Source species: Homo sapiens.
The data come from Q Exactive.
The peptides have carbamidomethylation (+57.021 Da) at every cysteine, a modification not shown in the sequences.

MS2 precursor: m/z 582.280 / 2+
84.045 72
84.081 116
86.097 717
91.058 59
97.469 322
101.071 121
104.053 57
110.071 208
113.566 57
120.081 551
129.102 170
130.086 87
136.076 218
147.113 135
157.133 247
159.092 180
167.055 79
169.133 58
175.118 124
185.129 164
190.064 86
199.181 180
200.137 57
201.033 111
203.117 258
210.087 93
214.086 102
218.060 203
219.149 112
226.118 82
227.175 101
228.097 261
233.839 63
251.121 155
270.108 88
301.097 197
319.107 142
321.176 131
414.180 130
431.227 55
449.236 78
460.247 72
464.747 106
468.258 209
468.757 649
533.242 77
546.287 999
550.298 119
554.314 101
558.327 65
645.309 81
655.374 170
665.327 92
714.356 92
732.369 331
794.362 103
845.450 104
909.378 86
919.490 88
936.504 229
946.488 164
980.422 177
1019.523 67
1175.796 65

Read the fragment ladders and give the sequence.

Precursor (2+) at m/z 582.280: neutral mass 1162.545 Da.

Here is the y series, read from the C-terminus and starting from water plus a proton (19.018):
y1 147.113: +128.095 = K
y3 321.176: +174.063 = a gap consistent with S + S
y4 449.236: +128.060 = Q
y5 546.287: +97.051 = P
y6 732.369: +186.082 = W
y7 845.450: +113.081 = L/I
y8 946.488: +101.038 = T
Taking the last y ion from MH+ leaves 217.06 = maybe C(+57.02) + G; order not shown

Starting from a proton (1.007), the b series reads from the N-terminus:
b2 218.060: +217.053 = maybe C(+57.02) + G; order not shown
b3 319.107: +101.047 = T

Partial sequence: {217.053}TLWPQ{174.063}K. Leu and Ile weigh the same, so both are written L.

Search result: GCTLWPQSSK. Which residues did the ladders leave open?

217.053 Da is GC[Carbamidomethyl], whose residues add up to 217.052.
174.063 Da is SS, whose residues add up to 174.064.
Total: 1162.544 Da calculated, 1162.545 Da from the precursor.

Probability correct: 0.99
What each peak is: 147.11: y1, 321.18: y3, 449.24: y4, 546.29: y5, 732.37: y6, 845.45: y7, 946.49: y8, 218.06: b2, 319.11: b3, 129.10: y1-H2O, 130.09: y1-NH3, 431.23: y4-H2O, 714.36: y6-H2O, 464.75: y8-H2O 2+, 301.10: b3-H2O, 414.18: b4-H2O, 190.06: a2, 84.05: immonium Q-NH3, 84.08: immonium K-NH3, 86.10: immonium L/I, 101.07: immonium Q, 159.09: immonium W